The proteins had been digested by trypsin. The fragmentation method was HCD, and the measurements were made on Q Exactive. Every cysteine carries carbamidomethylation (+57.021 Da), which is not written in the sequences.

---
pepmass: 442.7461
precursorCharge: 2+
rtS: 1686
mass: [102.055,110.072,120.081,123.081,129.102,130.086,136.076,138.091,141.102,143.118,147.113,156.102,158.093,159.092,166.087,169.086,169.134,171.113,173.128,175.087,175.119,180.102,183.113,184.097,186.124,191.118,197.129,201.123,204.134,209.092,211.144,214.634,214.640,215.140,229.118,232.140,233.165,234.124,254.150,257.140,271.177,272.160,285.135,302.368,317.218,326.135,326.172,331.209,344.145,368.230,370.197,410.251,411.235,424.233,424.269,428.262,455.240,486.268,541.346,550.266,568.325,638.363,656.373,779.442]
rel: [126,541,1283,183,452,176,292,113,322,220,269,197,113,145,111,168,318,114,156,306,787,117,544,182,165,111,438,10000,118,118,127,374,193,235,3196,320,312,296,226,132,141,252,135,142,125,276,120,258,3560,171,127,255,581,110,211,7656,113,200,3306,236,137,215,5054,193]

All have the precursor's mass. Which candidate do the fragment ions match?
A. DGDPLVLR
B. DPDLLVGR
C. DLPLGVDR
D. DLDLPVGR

Which one? D, DLDLPVGR. For the b and y ions, the match counts are 1 for A, 3 for B, 4 for C and 10 for D.

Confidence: 0.99
Fragment assignments:
158.093 → y1-NH3
169.134 → internal PV-CO
175.119 → y1
197.129 → internal PV
201.123 → a2
211.144 → internal LP
214.634 → y4(2+)
229.118 → b2
232.140 → y2
254.150 → internal PVG
271.177 → y5(2+)
326.135 → b3-H2O
326.172 → internal DLP
331.209 → y3
344.145 → b3
410.251 → y4-H2O
411.235 → y4-NH3
428.262 → y4
541.346 → y5
638.363 → y6-H2O
656.373 → y6